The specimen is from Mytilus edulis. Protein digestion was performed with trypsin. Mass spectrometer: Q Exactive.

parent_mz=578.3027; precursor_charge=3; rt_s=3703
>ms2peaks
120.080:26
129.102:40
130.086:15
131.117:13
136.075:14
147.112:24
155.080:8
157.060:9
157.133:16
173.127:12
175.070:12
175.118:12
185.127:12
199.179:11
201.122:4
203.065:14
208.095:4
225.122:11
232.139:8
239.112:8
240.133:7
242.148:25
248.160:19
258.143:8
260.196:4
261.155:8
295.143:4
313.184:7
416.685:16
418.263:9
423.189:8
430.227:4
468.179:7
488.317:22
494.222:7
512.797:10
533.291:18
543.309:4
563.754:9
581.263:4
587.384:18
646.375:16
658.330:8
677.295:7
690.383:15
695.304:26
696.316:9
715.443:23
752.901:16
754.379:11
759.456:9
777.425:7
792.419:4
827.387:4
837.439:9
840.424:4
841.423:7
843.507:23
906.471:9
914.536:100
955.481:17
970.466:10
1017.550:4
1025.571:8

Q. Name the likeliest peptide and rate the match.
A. SDEQKKEELLDAVTK, probability 99%

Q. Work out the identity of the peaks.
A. y1 = 147.11; y2 = 248.16; y4 = 418.26; y5 = 533.29; y6 = 646.38; y7 = 759.46; y9 = 1017.55; b2 = 203.07; y1-H2O = 129.10; y1-NH3 = 130.09; y4-NH3²⁺ = 201.12; y5-H2O²⁺ = 258.14; b7-H2O = 827.39; a2 = 175.07
Apparently also in the isolation window: LQAQQVSILR (2+, m/z 578.34): y1 = 175.12; b2 = 242.15; b3 = 313.18; y4 = 488.32; y5 = 587.38; y6 = 715.44; y7 = 843.51; y8 = 914.54